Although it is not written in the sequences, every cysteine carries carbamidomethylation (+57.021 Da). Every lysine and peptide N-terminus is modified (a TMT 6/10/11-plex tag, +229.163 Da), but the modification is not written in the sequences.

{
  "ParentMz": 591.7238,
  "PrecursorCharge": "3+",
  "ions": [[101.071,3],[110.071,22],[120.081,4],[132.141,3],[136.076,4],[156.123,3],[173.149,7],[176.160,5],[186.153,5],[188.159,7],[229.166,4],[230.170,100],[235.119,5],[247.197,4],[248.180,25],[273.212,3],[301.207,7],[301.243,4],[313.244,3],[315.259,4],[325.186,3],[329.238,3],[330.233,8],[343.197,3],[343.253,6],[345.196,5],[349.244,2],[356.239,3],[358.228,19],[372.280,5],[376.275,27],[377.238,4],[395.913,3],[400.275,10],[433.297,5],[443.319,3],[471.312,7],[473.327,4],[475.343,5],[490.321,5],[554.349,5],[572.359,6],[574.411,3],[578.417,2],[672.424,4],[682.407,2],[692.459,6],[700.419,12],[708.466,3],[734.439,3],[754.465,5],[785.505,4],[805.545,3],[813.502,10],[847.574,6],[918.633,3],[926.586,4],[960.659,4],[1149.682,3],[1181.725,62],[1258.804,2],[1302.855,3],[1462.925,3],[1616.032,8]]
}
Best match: QLTQLINKK - 99%
Modified residues: only the fixed ones | Elemental formula: C72[13C]12H148N17[15N]3O20 | Intensity explained: 46% | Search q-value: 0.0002 | From protein: Thyroid receptor-interacting protein 11 (TRIP11, Q15643) | Location: 805-813 | Observed mass: 1772.150 Da | Order taken from the database: N7-K8
Peak assignments: imm. Q (101.071), intact tag (230.170), int(LTQ-H2O) (325.186), a1 (330.233), int(LTQ) (343.197), b1 (358.228), y1 (376.275), a2 (443.319), b2 (471.312), b3-H2O (554.349), b3 (572.359), a4 (672.424), b4-H2O (682.407), b4 (700.419), y8^2+ (708.466), a5 (785.505), b5 (813.502), y3 (847.574), b6 (926.586), y4 (960.659), y7 (1302.855)

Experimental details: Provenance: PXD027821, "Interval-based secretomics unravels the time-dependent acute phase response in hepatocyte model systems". The analysed material came from Homo sapiens. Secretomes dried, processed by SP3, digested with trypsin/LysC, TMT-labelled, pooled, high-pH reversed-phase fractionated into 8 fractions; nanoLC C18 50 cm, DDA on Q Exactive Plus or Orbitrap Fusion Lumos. The sample: material: secretome (cell culture supernatant). Digestion was done with trypsin.